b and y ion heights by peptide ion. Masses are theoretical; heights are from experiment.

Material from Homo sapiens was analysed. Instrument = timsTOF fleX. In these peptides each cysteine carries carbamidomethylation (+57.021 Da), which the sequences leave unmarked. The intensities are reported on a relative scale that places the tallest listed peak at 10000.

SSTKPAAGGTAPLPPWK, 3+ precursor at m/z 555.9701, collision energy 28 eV
430.245,"2639" "y3"
465.238,"5000" "b11++"
527.298,"10000" "y4"
700.362,"2778" "b8"
737.434,"9932" "y6"
858.432,"6738" "b10"
929.469,"5137" "b11"

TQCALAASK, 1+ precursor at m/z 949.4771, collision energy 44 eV
376.219,"2069" "y4"
390.144,"6553" "b3"
461.181,"5518" "b4"
560.340,"4138" "y6"
574.265,"5000" "b5"
645.302,"4312" "b6"
716.340,"4312" "b7"
720.371,"10000" "y7"
803.372,"2241" "b8"

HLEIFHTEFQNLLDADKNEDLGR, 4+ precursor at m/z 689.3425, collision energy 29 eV
251.150,"5220" "b2"
345.224,"4907" "y3"
416.220,"3540" "y7++"
566.765,"8013" "y10++"
623.307,"3665" "y11++"
640.345,"2422" "b5"
641.814,"4099" "b10++"
679.849,"683" "y12++"
698.836,"4907" "b11++"
703.337,"2795" "y6"
755.378,"4783" "b12++"
869.433,"10000" "b14++"
1132.523,"2236" "y10"
1245.607,"1987" "y11"

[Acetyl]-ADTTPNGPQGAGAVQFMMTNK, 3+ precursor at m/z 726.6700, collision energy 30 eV
229.082,"2395" "b2"
261.156,"2898" "y2"
330.130,"3572" "b3"
362.203,"3025" "y3"
431.177,"2815" "b4"
450.209,"6260" "y7++"
493.244,"4832" "y4"
499.744,"4539" "y8++"
563.773,"2142" "y10++"
624.284,"2688" "y5"
740.358,"2227" "y14++"
768.869,"924" "y15++"
771.353,"6133" "y6"
874.416,"10000" "y17++"
899.411,"2185" "y7"
975.464,"1765" "y19++"
981.427,"798" "b10"
998.480,"3152" "y8"
1069.517,"1512" "y9"
1126.538,"1302" "y10"
1180.523,"378" "b13"

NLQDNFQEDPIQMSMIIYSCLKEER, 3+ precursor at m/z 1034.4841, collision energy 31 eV
471.220,"2258" "b4"
585.263,"6880" "b5"
732.331,"5913" "b6"
764.879,"10000" "y12++"
860.390,"8496" "b7"
989.432,"3010" "b8"
1057.010,"7744" "y17++"
1104.459,"2581" "b9"
1259.095,"6772" "y20++"

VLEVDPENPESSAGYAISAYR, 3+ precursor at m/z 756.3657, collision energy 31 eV
213.160,"5547" "b2"
338.182,"5146" "y2"
342.202,"4158" "b3"
409.219,"3762" "y3"
422.222,"3762" "y7++"
441.271,"5791" "b4"
496.251,"4407" "y4"
529.767,"4802" "y10++"
556.298,"3516" "b5"
573.283,"6685" "y11++"
609.336,"10000" "y5"
680.373,"3862" "y6"
686.331,"4753" "y13++"
743.352,"3169" "y14++"
782.393,"3762" "b7"
843.436,"2327" "y7"
896.436,"2625" "b8"
900.457,"6187" "y8"
913.913,"2178" "y17++"
971.495,"3564" "y9"
993.489,"2377" "b9"
1027.969,"3020" "y19++"
1058.526,"1881" "y10"
1122.531,"941" "b10"
1145.559,"3169" "y11"
1209.563,"495" "b11"
1296.595,"544" "b12"
1371.654,"446" "y13"
1424.654,"446" "b14"

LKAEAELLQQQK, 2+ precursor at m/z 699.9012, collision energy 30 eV
242.186,"7603" "b2"
403.230,"3855" "y3"
442.266,"7915" "b4"
513.303,"10000" "b5"
531.289,"5835" "y4"
642.346,"6040" "b6"
644.373,"4270" "y5"
755.430,"6562" "b7"
757.457,"6040" "y6"
868.514,"5728" "b8"
886.499,"5522" "y7"
957.536,"5522" "y8"
1086.579,"2605" "y9"
1124.631,"8335" "b10"
1157.616,"3958" "y10"

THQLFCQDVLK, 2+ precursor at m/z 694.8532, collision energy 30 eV
239.114,"5884" "b2"
367.172,"7646" "b3"
480.257,"6587" "b4"
627.325,"1177" "b5"
762.381,"8589" "y6"
787.356,"7881" "b6"
909.450,"7412" "y7"
915.414,"6943" "b7"
1022.534,"10000" "y8"
1030.441,"5410" "b8"
1129.510,"10000" "b9"
1150.593,"4587" "y9"
1242.594,"5527" "b10"

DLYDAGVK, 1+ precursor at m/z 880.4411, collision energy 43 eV
303.203,"8418" "y3"
374.240,"7417" "y4"
489.267,"5918" "y5"
507.209,"4583" "b4"
578.246,"10000" "b5"
635.267,"2084" "b6"
652.330,"3833" "y6"
734.336,"7915" "b7"
765.414,"3584" "y7"